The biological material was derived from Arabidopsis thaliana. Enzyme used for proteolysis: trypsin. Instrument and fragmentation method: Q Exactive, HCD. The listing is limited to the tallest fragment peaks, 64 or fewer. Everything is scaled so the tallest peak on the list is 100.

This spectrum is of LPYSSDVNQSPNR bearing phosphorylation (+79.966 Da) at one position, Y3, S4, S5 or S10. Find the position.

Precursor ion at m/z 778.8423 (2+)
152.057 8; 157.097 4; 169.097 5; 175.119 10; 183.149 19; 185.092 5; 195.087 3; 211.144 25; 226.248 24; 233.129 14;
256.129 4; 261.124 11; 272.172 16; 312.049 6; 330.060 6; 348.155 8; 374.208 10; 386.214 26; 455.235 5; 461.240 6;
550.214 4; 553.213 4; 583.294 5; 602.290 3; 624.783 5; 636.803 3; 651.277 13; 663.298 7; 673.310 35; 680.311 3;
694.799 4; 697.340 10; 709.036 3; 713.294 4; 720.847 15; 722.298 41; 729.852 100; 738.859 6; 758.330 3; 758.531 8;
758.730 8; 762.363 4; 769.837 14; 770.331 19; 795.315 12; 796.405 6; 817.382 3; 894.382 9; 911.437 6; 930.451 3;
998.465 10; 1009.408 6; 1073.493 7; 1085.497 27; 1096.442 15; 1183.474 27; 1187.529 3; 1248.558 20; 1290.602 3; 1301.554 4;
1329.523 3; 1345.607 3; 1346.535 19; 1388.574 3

The evidence from b6 at 663.298, y6 at 795.315 and y7 at 894.382 fits S10 and not S5. Localization to S10 is in line with y6 at 795.315, y7 at 894.382 and y9 at 1096.442; localization to S4 is not. S10, not Y3, is consistent with y6 at 795.315, y9 at 1096.442 and y10 at 1183.474. The modification is placed on S10, which gives LPYSSDVNQS(ph)PNR.

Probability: 0.99
Peak assignments:
  175.119 y1
  183.149 a2
  211.144 b2
  233.129 int(PY-CO)
  261.124 int(PY)
  348.155 int(PYS)
  374.208 b3
  386.214 y3
  455.235 y4-H3PO4
  461.240 b4
  550.214 int(PYSSD)
  553.213 y4
  583.294 y5-H3PO4
  624.783 y11-H3PO4++
  663.298 b6
  673.310 y12-H3PO4++
  697.340 y6-H3PO4
  713.294 y12-H2O++
  722.298 y12++
  729.852 p-H3PO4++
  762.363 b7
  769.837 p-H2O++
  770.331 p-NH3++
  795.315 y6
  796.405 y7-H3PO4
  894.382 y7
  911.437 y8-H3PO4
  998.465 y9-H3PO4
  1009.408 y8
  1073.493 b10-H3PO4
  1085.497 y10-H3PO4
  1096.442 y9
  1183.474 y10
  1248.558 y11-H3PO4
  1345.607 y12-H3PO4
  1346.535 y11